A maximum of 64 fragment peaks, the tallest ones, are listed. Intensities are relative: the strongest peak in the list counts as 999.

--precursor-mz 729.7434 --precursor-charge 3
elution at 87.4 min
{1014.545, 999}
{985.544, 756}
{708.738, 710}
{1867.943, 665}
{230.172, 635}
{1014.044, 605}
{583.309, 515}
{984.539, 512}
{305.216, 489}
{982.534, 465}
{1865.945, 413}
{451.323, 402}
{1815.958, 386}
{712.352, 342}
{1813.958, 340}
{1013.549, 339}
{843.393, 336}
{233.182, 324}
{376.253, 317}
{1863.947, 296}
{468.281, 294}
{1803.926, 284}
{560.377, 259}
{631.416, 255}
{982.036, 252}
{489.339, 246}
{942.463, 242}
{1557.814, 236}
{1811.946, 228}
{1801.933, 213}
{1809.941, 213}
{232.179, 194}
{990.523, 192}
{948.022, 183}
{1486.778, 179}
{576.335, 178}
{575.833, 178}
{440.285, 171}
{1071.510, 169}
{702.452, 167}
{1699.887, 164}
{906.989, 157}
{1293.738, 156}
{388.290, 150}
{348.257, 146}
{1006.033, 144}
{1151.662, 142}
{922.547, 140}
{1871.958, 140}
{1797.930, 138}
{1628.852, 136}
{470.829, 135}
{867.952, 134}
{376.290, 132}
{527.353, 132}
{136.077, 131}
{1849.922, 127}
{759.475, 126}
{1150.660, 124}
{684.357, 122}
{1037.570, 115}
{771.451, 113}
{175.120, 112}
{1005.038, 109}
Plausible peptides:
* [TMTpro]-ALAAAGYDVEK[TMTpro]NNSR | 90%
Modifications: a TMTpro tag on the N-terminus and a TMTpro tag on K11
Molecular formula: C82[13C]14H157N23[15N]4O30
Monoisotopic mass: 2186.1941 Da
Matched intensity: 18%
What each peak is:
{1014.545, 999} = unassigned
{985.544, 756} = unassigned
{708.738, 710} = unassigned
{1867.943, 665} = unassigned
{230.172, 635} = unassigned
{1014.044, 605} = unassigned
{583.309, 515} = unassigned
{984.539, 512} = unassigned
{305.216, 489} = tag ion
{982.534, 465} = unassigned
{1865.945, 413} = unassigned
{451.323, 402} = unassigned
{1815.958, 386} = unassigned
{712.352, 342} = unassigned
{1813.958, 340} = unassigned
{1013.549, 339} = unassigned
{843.393, 336} = unassigned
{233.182, 324} = unassigned
{376.253, 317} = b1
{1863.947, 296} = unassigned
{468.281, 294} = unassigned
{1803.926, 284} = unassigned
{560.377, 259} = b3
{631.416, 255} = b4
{982.036, 252} = unassigned
{489.339, 246} = b2
{942.463, 242} = unassigned
{1557.814, 236} = unassigned
{1811.946, 228} = unassigned
{1801.933, 213} = unassigned
{1809.941, 213} = unassigned
{232.179, 194} = unassigned
{990.523, 192} = unassigned
{948.022, 183} = unassigned
{1486.778, 179} = unassigned
{576.335, 178} = y7(2+) iso1
{575.833, 178} = y7(2+)
{440.285, 171} = unassigned
{1071.510, 169} = unassigned
{702.452, 167} = b5
{1699.887, 164} = unassigned
{906.989, 157} = unassigned
{1293.738, 156} = unassigned
{388.290, 150} = unassigned
{348.257, 146} = a1
{1006.033, 144} = unassigned
{1151.662, 142} = y7 iso1
{922.547, 140} = b7
{1871.958, 140} = unassigned
{1797.930, 138} = unassigned
{1628.852, 136} = unassigned
{470.829, 135} = unassigned
{867.952, 134} = unassigned
{376.290, 132} = unassigned
{527.353, 132} = unassigned
{136.077, 131} = imm Y
{1849.922, 127} = unassigned
{759.475, 126} = b6
{1150.660, 124} = y7
{684.357, 122} = unassigned
{1037.570, 115} = b8
{771.451, 113} = unassigned
{175.120, 112} = y1
{1005.038, 109} = unassigned

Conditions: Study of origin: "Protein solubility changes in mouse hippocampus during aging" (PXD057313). organism=Mus musculus. Experimental condition: run type: fraction series; material: hippocampus; fraction: 1. Protease for the digest: trypsin. Run on Orbitrap Exploris 480, fragmented with HCD.